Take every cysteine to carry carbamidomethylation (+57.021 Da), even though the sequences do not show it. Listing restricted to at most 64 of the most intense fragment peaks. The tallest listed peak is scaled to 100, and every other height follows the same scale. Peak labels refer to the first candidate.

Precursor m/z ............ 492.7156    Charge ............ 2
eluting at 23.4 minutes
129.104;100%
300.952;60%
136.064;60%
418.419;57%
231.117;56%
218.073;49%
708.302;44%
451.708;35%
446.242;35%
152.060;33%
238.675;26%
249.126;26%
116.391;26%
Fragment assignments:
y4: 446.24
y6: 708.30
a2: 249.13
Rank 1: EFDM[+15.9949]GNQK
Confidence: fairly confident, 90%
Other possibilities: none
Elemental formula: C40H61N11O16S | Precursor mass error: +15.0 ppm | Bond coverage: 2 of 7 | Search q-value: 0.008 | Measured neutral mass: 983.417 Da | Residues whose order the peaks leave open: E1-F2, D3-M4, G5-K8

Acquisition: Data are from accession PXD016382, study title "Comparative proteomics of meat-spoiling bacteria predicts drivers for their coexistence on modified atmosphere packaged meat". Proteins were digested with trypsin. For these measurements the instrument was Q Exactive HF-X and fragmentation was done by HCD.